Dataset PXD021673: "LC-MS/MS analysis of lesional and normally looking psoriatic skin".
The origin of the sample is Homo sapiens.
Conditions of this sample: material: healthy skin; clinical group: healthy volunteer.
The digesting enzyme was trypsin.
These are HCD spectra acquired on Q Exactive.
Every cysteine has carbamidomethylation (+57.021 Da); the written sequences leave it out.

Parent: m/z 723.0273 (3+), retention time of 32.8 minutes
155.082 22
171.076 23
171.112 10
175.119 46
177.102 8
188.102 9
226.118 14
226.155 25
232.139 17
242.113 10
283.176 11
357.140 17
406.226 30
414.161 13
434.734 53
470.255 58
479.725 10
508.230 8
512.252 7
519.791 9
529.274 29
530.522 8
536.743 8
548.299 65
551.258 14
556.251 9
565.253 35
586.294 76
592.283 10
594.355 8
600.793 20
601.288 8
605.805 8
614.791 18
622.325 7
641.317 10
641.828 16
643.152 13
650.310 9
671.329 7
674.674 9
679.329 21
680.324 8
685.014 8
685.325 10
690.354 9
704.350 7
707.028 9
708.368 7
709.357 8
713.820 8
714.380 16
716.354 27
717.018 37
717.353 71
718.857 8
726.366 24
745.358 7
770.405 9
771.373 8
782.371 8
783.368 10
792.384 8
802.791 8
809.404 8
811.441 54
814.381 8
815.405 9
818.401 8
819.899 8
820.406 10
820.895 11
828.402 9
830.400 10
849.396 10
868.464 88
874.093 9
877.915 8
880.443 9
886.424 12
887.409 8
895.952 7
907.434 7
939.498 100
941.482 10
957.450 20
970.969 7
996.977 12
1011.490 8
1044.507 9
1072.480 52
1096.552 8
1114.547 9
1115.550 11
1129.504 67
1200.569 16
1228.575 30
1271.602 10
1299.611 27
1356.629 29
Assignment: GGPGSRGFP[+15.9949]GADGVAGPKGPAGER
Confidence: 0.70
Alternative assignments: anything else - 0.30
Peak labels: y1 (175.119), y5 (529.274), y6 (586.294), y7 (714.380), y8 (811.441), y8++ (406.226), y9 (868.464), y9++ (434.734), y10 (939.498), y10++ (470.255), y11++ (519.791), y12++ (548.299), y13++ (605.805), y16++ (726.366), y18++ (828.402), y22+++ (685.014), b6 (512.252), b8 (716.354), b10 (886.424), b11 (957.450), b12 (1072.480), b12++ (536.743), b13 (1129.504), b13++ (565.253), b14 (1228.575), b14++ (614.791), b15 (1299.611), b15++ (650.310), b16 (1356.629), b19++ (819.899), b23++ (996.977), b7-H2O (551.258), b13-H2O++ (556.251), a14 (1200.569), prec-H2O+++ (717.018), prec-NH3+++ (717.353), int GP (155.082), int P[+15.9949]G (171.076), int VA (171.112), int AGP (226.118), int PK (226.155), int PGS (242.113), int GPK (283.176), int P[+15.9949]GAD (357.140), int P[+15.9949]GADG (414.161), b19++ isotope (820.406)